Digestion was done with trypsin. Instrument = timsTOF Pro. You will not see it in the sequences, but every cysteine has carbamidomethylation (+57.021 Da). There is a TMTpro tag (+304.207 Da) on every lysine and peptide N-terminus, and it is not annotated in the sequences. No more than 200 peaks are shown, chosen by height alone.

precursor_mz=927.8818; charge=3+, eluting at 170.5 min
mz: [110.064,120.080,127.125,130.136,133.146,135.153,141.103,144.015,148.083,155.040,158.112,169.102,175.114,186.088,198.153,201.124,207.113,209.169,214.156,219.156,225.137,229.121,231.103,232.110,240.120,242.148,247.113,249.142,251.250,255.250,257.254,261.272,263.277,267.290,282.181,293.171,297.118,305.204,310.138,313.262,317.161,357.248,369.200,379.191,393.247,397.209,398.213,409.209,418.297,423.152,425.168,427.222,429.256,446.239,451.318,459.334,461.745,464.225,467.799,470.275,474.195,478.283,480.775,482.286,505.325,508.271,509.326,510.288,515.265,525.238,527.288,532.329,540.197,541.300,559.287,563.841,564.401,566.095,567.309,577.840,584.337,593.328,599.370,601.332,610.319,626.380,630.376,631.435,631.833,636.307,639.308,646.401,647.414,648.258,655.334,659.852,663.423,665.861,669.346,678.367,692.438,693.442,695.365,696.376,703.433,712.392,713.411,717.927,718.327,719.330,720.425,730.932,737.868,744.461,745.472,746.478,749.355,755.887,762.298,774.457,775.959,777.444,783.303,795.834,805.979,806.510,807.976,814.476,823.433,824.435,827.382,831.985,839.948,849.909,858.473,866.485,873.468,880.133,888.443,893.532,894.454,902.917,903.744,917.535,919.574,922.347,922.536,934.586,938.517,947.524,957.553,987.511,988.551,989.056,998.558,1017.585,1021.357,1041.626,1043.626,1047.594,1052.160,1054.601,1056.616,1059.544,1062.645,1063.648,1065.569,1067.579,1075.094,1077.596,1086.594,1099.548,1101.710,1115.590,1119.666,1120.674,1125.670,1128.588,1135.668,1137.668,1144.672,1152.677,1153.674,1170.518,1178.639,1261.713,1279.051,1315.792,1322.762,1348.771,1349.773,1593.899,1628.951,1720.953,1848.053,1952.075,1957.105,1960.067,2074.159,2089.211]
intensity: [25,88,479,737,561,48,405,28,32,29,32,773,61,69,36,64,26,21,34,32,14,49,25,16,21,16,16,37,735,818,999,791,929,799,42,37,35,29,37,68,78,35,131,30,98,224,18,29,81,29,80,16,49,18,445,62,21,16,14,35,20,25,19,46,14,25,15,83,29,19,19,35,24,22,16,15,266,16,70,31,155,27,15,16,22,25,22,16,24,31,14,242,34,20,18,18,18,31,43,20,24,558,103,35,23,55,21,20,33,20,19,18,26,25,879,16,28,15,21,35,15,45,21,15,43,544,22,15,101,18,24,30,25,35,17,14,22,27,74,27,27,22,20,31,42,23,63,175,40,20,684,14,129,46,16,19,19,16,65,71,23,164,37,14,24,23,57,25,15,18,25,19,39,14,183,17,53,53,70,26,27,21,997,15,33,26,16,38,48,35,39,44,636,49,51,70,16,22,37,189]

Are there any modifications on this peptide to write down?
Negative.

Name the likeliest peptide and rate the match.
LIDVPDPVPALDLGQQLEIK (prob. 0.99)

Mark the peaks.
- reporter, 127.125
- reporter, 130.136
- reporter, 133.146
- reporter, 135.153
- internal-PAL, 282.181
- internal-PDP, 310.138
- internal-PALD, 397.209
- internal-PALD 13C, 398.213
- internal-VPDP, 409.209
- b1, 418.297
- y1, 451.318
- y5^2, 467.799
- internal-PALDL, 510.288
- y2, 564.401
- internal-PALDLG, 567.309
- internal-PVPALD, 593.328
- b3, 646.401
- y3, 693.442
- y10^2, 730.932
- b4, 745.472
- b4 13C, 746.478
- y12-H2O^2, 805.979
- y5, 934.586
- b6, 957.553
- b7, 1054.601
- y6, 1062.645
- y6 13C, 1063.648
- y7, 1119.666
- y7 13C, 1120.674
- b8-H2O, 1135.668
- b8, 1153.674
- y12, 1628.951
- b15, 1848.053